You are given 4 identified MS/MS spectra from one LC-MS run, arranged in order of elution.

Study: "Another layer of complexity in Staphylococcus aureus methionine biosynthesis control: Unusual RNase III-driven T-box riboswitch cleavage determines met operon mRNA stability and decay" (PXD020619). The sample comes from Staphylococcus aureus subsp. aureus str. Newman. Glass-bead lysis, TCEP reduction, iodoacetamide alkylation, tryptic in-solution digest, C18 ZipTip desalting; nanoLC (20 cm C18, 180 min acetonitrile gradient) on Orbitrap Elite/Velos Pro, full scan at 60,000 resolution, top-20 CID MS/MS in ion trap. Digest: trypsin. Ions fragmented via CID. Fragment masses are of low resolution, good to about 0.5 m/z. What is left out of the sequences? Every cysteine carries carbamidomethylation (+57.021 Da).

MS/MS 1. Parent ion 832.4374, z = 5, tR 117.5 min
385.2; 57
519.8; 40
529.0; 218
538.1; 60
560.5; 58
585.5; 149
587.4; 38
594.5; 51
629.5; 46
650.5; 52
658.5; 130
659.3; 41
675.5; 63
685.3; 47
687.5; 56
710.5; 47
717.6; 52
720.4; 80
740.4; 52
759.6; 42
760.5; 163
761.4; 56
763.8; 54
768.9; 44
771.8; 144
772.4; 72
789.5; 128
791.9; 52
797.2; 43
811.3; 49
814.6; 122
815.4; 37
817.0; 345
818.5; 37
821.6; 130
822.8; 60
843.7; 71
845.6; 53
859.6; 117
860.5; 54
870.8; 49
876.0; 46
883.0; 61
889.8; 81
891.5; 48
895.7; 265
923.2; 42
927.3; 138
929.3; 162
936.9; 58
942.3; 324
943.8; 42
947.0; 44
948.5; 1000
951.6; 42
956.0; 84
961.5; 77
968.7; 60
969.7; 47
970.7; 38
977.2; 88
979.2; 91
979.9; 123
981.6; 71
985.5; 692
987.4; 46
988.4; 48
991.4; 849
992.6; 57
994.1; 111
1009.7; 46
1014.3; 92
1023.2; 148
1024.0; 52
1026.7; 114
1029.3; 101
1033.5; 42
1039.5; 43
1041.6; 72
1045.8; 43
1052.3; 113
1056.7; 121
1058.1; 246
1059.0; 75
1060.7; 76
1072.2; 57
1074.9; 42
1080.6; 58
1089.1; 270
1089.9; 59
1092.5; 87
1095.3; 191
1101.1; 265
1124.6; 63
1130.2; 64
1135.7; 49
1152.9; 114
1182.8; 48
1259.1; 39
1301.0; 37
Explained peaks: 587.4: y5, 658.5: y6 +A, 771.8: y7 +L, 720.4: y13²⁺, 1152.9: y22²⁺, 895.7: y26³⁺, 929.3: y27³⁺ +T, 948.5: y28³⁺ +G, 991.4: y29³⁺ +E, 1029.3: y30³⁺ +I, 760.5: b7, 859.6: b8 +V, 1092.5: b32³⁺, 985.5: y29-H2O³⁺, 1056.7: b10-H2O, 761.4: b7 13C, 860.5: b8 13C
ID: DAIK(+8.01)PNLVQSIEGTPALVHGGPFANIAHGCNSILATETAR(+10.01)
P(correct): 90%
Molecular formula: C168[13C]12H291N47[15N]6O57S
Monoisotopic mass: 4157.1447 Da
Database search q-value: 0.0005

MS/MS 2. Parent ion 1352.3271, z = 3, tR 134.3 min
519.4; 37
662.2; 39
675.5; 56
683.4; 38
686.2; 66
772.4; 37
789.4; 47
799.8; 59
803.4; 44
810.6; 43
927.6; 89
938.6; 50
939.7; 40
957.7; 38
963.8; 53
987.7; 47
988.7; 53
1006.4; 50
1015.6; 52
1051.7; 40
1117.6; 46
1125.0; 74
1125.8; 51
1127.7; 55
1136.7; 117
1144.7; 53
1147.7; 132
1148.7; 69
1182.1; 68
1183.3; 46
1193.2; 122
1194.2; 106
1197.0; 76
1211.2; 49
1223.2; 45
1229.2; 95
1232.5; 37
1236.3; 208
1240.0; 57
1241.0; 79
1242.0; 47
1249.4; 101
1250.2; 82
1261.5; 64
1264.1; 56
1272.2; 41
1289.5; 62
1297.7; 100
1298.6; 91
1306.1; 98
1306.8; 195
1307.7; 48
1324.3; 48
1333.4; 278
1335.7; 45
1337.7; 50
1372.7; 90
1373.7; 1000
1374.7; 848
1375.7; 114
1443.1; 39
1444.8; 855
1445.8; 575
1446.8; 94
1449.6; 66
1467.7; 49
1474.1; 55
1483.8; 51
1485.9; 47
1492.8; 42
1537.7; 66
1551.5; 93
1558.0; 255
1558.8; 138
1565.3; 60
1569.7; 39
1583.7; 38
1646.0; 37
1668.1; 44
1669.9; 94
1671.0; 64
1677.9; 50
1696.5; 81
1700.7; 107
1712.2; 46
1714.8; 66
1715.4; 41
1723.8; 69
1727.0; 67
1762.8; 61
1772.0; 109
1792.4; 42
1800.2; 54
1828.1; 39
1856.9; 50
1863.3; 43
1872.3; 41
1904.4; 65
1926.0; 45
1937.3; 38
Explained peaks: 927.6: y9, 1147.7: y11 +GY, 1373.7: y13 +PE, 1444.8: y14 +A, 1558.0: y15 +I, 1856.9: y18 +ADL, 1127.7: b9, 1467.7: b12 +PEN, 1926.0: b16, 1193.2: b20²⁺, 1249.4: b21²⁺ +L, 1306.1: b22²⁺ +I, 1828.1: b33²⁺, 1335.7: b11-H2O, 1148.7: y11 13C, 1374.7: y13 13C, 1445.8: y14 13C, 1558.8: y15 13C
ID: IK(+8.01)PFYMQPNPENEETVLCADLIAPEGYGEIIGGSER(+10.01)
P(correct): 90%
Molecular formula: C166[13C]12H274N38[15N]6O59S2
Monoisotopic mass: 4053.9459 Da
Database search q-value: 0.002

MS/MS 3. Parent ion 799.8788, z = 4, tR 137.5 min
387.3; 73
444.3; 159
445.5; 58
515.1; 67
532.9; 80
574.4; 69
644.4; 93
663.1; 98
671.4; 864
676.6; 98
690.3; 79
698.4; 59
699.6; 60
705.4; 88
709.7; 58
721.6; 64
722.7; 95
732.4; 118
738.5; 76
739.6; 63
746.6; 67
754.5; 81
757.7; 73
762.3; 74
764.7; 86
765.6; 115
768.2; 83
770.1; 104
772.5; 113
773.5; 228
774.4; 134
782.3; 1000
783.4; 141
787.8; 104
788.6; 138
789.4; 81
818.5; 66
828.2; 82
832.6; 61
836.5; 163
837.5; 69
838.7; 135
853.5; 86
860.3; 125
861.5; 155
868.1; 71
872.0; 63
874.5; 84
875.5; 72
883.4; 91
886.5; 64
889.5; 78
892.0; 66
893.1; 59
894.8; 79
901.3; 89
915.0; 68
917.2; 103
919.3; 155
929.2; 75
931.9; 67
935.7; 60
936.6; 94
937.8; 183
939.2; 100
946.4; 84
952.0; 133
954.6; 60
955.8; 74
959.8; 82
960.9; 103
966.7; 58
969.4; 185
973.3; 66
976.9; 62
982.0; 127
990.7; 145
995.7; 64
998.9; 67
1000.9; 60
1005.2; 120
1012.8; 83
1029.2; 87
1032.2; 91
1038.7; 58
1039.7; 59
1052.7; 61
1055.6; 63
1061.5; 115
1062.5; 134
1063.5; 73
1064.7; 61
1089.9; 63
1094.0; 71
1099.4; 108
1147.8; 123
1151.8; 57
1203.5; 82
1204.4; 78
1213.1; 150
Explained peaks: 444.3: y4, 644.4: y6 +EA, 773.5: y7 +E, 886.5: y8 +I, 990.7: y28³⁺, 705.4: b7, 889.5: b9 +SP, 919.3: b18²⁺, 969.4: y9-H2O or b19²⁺, 1203.5: y22²⁺ or b23-H2O²⁺, 445.5: y4 13C, 774.4: y7 13C
ID: NLGIHVASPVFDGANDDDVWSTIEEAGMAR(+10.01)
P(correct): 99%
Molecular formula: C131[13C]6H208N34[15N]4O48S
Monoisotopic mass: 3195.4807 Da
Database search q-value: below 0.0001

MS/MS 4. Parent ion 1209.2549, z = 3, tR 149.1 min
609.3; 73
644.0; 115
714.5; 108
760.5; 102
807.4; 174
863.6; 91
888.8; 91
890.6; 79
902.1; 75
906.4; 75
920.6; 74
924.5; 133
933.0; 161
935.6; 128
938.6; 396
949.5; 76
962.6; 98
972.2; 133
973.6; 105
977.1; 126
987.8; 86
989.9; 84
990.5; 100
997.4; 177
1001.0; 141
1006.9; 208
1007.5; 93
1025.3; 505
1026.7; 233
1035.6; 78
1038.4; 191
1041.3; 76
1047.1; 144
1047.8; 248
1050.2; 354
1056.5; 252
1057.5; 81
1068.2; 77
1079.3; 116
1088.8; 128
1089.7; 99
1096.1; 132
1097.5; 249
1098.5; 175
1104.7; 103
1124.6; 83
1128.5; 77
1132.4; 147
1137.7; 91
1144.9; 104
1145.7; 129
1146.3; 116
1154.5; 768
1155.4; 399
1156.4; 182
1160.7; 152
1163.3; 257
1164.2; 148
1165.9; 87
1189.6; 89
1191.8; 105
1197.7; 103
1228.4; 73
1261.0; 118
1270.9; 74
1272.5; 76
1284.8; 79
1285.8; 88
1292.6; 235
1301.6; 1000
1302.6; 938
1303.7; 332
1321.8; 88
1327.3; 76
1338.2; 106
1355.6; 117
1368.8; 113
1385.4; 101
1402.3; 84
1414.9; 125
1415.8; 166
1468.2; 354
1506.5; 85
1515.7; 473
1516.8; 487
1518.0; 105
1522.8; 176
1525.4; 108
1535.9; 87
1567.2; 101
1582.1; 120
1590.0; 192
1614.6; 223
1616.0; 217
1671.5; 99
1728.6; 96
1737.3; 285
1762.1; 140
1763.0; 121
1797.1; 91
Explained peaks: 807.4: y6, 938.6: y7 +M, 1025.3: y8 +S, 1154.5: y9 +E, 1301.6: y10 +F, 1414.9: y11 +I, 1515.7: y12 +T, 1614.6: y13 +V, 1762.1: y14 +F, 1096.1: y18²⁺, 1261.0: y21²⁺ +LTD, 1567.2: y28²⁺, 863.6: b8, 1035.6: b10 +AT, 933.0: b18²⁺, 1006.9: b19²⁺ +F, 1056.5: b20²⁺ +V, 1163.3: b22²⁺ +TI, 920.6: y7-H2O, 1284.8: y10-NH3, 1516.8: b15-H2O, 906.4: a9, 1007.5: y8-H2O or a10, 1155.4: y9 13C, 1302.6: y10 13C, 1518.0: b15-H2O 13C, 1763.0: y14 13C
ID: IK(+8.01)NENANAATALTDVTTQFVTIFESMDNEYMK(+8.01)
P(correct): 90%
Molecular formula: C144[13C]12H245N35[15N]4O55S2
Monoisotopic mass: 3624.7299 Da
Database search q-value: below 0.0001